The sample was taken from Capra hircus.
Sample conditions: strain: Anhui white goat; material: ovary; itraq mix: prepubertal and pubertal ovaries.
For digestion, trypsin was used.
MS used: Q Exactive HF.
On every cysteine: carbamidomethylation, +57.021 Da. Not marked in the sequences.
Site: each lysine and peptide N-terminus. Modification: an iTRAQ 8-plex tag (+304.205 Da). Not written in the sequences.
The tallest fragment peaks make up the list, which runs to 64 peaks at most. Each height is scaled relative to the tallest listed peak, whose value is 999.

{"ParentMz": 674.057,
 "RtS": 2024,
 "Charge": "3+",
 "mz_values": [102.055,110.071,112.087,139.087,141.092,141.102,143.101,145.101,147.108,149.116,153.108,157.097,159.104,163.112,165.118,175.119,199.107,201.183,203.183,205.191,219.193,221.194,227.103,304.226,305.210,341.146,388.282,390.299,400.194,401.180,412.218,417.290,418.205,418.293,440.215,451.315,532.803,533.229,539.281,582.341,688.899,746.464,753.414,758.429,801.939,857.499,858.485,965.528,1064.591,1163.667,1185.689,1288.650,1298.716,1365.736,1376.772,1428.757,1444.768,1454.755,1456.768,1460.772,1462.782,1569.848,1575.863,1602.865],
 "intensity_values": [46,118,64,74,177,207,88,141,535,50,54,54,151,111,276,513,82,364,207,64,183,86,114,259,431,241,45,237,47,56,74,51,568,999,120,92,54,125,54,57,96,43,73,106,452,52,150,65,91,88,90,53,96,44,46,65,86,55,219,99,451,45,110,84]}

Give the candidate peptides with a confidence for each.
LPENVVVKDQDR, 0.99

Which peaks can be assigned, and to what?
y_1 = 175.119 | y_3 = 418.205 | y_4 = 533.229 | y_5 = 965.528 | y_6 = 1064.591 | y_6++ = 532.803 | y_7 = 1163.667 | y_7++ = 582.341 | y_9 = 1376.772 | y_9++ = 688.899 | y_10++ = 753.414 | y_11 = 1602.865 | y_11++ = 801.939 | b_1 = 418.293 | b_4 = 758.429 | b_5 = 857.499 | y_3-H2O = 400.194 | y_3-NH3 = 401.180 | a_1 = 390.299 | int(PEN) = 341.146 | int(PENV) = 440.215 | int(PENVV) = 539.281 | int(VVKD) = 746.464 | Imm-E = 102.055 | Imm-R-NH3 = 112.087 | cleaved tag = 305.210